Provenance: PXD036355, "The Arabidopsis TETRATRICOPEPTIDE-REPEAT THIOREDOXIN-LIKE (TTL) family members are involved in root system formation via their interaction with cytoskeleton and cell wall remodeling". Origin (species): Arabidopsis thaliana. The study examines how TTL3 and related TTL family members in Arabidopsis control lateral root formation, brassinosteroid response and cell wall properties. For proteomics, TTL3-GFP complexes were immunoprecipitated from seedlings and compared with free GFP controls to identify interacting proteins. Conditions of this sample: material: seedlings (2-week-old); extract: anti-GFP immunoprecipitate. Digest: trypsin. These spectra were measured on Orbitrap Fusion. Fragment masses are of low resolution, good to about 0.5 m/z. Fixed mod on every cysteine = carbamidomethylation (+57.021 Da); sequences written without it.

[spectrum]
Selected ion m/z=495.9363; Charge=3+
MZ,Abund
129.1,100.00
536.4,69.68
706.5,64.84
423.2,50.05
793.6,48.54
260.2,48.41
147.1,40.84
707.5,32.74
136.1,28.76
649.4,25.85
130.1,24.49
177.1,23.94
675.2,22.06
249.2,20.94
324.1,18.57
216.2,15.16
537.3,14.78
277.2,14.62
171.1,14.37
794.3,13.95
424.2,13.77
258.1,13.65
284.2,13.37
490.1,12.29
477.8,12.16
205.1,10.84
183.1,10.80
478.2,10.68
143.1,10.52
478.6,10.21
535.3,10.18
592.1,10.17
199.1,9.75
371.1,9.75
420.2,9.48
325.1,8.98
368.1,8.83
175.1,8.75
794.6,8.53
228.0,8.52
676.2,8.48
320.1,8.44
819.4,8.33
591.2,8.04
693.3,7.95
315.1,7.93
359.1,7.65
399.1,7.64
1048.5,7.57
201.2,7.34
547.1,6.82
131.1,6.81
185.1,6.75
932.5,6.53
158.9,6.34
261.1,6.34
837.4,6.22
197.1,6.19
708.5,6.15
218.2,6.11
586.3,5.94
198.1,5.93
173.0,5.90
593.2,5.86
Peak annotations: 129.1 y1-H2O; 136.1 immonium Y; 147.1 y1; 199.1 b2-NH3; 216.2 b2; 260.2 y2; 420.2 b4; 423.2 y3; 424.2 y3 isotope; 490.1 prec-H2O+++; 535.3 b5; 536.4 y4; 537.3 y4 isotope; 649.4 y5; 693.3 b7; 706.5 y6; 707.5 y6 isotope; 793.6 y7; 837.4 b9; 932.5 b10-H2O; 1048.5 y10-H2O
Top hit: SKGFDGTSGLLYLK [99%]
Modified residues: none | Matched intensity: 58% | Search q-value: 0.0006 | Precursor neutral mass: 1484.787 Da | Order not shown by the fragments: S1-K2, G3-F4, G6-T7